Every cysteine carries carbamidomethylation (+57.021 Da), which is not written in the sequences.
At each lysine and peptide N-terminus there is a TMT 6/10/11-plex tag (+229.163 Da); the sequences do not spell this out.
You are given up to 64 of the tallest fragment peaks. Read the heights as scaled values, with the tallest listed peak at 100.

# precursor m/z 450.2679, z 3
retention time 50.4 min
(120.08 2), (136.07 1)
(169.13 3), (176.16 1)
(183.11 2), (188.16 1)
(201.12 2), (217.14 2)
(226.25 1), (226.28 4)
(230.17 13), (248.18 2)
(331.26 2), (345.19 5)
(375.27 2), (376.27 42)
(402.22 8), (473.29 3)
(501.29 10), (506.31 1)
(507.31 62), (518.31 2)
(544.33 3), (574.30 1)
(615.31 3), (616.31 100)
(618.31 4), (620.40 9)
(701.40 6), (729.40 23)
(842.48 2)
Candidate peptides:
- N[+0.9840]GVDLLMK, probability 99%
PTMs: deamidation on N1
Formula: C54[13C]8H107N11[15N]2O17S
Monoisotopic mass: 1347.7838 Da
Matched intensity: 88%
Bond coverage: 7 of 7
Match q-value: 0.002
Measured neutral mass: 1347.782 Da
Peak annotations:
376.27 → y(1)
507.31 → y(2)
620.40 → y(3)
345.19 → b(1)
402.22 → b(2)
501.29 → b(3)
616.31 → b(4)
729.40 → b(5)
842.48 → b(6)
473.29 → a(3)
701.40 → a(5)
230.17 → intact tag

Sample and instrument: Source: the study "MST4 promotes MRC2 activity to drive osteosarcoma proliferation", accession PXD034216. Organism: Homo sapiens. Sample conditions: strain: SaOS-2; material: osteosarcoma cells; tmt mix: MST4 overexpression and empty vector control, three replicates each. The digestion used trypsin. MS/MS on Orbitrap Fusion, fragmentation by HCD.